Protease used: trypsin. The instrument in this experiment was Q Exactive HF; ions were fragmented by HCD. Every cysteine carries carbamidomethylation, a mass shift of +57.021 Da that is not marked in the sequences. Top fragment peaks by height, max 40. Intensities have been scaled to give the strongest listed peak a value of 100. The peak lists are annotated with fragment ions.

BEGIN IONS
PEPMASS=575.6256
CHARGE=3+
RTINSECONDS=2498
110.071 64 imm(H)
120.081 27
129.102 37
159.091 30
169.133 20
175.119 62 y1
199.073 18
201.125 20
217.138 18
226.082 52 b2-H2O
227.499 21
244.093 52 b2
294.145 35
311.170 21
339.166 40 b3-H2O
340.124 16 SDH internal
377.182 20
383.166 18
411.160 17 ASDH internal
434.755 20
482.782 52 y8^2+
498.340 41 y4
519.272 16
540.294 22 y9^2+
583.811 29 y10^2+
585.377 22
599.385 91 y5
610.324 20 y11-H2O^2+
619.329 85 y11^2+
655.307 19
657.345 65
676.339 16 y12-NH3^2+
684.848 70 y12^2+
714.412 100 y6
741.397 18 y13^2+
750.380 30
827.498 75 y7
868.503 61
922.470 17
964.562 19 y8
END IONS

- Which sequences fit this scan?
  ENLMASDHLDTPLLR - 0.99

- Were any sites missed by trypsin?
  There are none.

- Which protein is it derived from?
  Integrin beta (ITGB4, E1B864), residues 767 to 781.

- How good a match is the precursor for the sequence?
  That is an error of -0.8 ppm, since the calculated m/z is 575.6260.

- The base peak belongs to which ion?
  The identity of the m/z 714.412 peak is y6: the last 6 residues (DTPLLR), charge 1+.